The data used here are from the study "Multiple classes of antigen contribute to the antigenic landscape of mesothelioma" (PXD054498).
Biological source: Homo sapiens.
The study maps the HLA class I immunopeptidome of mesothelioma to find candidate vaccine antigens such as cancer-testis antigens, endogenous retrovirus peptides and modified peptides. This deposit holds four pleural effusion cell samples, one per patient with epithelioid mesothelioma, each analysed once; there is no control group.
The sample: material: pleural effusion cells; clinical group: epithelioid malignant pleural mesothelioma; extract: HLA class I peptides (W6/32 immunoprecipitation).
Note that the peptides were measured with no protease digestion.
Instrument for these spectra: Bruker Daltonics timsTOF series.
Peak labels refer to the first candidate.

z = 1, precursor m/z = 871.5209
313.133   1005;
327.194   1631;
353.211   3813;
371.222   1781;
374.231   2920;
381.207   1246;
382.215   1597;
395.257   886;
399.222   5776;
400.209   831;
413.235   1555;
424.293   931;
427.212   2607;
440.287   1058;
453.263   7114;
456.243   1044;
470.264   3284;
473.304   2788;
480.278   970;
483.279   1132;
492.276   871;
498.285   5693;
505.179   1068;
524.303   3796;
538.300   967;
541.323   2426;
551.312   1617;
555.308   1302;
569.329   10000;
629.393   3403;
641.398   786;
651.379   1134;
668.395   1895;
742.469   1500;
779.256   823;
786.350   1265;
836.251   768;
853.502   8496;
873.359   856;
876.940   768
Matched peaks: y(4) at 374.231, y(5) at 473.304, y(7) at 629.393, y(8) at 742.469, b(4) at 399.222, b(5) at 498.285, b(6) at 569.329, b(7) at 668.395, b(4)-18 at 381.207, b(5)-18 at 480.278, b(6)-18 at 551.312, a(4) at 371.222, a(6) at 541.323, p-18 at 853.502, GVVA internal at 327.194
Likeliest peptide: ELGVVAVGK
Match confidence: 98%
Theoretical neutral mass: 870.5175 Da; Cleavages seen: 6 of 8; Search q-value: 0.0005; Protein match: Apolipoprotein B receptor (APOBR, Q0VD83); Protein positions: 46-54; Measured neutral mass: 870.514 Da; Order not shown by the fragments: G3-V4, G8-K9